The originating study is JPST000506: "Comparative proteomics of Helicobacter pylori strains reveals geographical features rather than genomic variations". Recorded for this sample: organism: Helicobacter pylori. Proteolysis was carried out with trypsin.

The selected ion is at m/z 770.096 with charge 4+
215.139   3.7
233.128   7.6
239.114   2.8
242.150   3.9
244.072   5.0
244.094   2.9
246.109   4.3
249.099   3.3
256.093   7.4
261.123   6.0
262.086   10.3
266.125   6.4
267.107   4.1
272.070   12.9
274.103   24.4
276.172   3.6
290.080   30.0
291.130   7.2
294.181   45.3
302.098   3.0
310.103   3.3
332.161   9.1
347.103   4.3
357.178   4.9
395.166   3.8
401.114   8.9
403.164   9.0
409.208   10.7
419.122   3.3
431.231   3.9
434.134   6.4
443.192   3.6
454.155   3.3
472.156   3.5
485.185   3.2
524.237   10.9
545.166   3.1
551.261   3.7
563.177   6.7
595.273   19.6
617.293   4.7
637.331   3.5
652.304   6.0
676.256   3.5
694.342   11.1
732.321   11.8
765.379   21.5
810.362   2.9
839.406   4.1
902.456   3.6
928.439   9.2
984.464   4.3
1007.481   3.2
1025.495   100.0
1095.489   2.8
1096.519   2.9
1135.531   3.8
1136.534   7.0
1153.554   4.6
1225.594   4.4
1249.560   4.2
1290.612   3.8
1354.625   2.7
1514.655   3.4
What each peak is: y_2+ +FK = 294.181, y_3+ +D = 409.208, y_4+ +D = 524.237, y_5+ +A = 595.273, y_6+ +V = 694.342, y_7+ +A = 765.379, y_8+ +Y = 928.439, y_9+ +P = 1025.495, y_10+ +Q = 1153.554, y_11+ +H = 1290.612, b_3+ +SGE = 274.103, b_4+ +C(+57.02) = 434.134, b_5+ +E = 563.177, b_6+ +L = 676.256, y_2-H2O+ = 276.172, y_9-H2O+ = 1007.481, y_10-NH3+ = 1136.534, b_3-H2O+ = 256.093, b_5-H2O+ = 545.166, a_3+ = 246.109, int. LT = 215.139, int. PY-CO = 233.128, int. TH = 239.114, int. LQ = 242.150, int. QD = 244.094, int. EH-H2O = 249.099, int. PY = 261.123, int. EC(+57.02)-CO = 262.086, int. HQ = 266.125, int. EH = 267.107, int. EC(+57.02)-H2O = 272.070, int. EC(+57.02) = 290.080, int. ADD = 302.098, int. PYA = 332.161, int. GEC(+57.02) = 347.103, int. LQD = 357.178, int. EHQ = 395.166, int. EC(+57.02)E-H2O = 401.114, int. C(+57.02)EL = 403.164, int. EC(+57.02)E = 419.122, int. PYAV = 431.231, int. DMTH = 485.185, int. PYAVAD = 617.293
Interpretation: SGEC(+57.02)ELQDMTHLTGVEHQPYAVADDFK
Probability correct: 99%
Other contenders: none in contention
Mods: carbamidomethylation on C4 | Calculated mass: 3076.3543 Da | Intensity explained: 84% | Backbone bonds with an ion: 14 of 26 | Precursor neutral mass: 3076.355 Da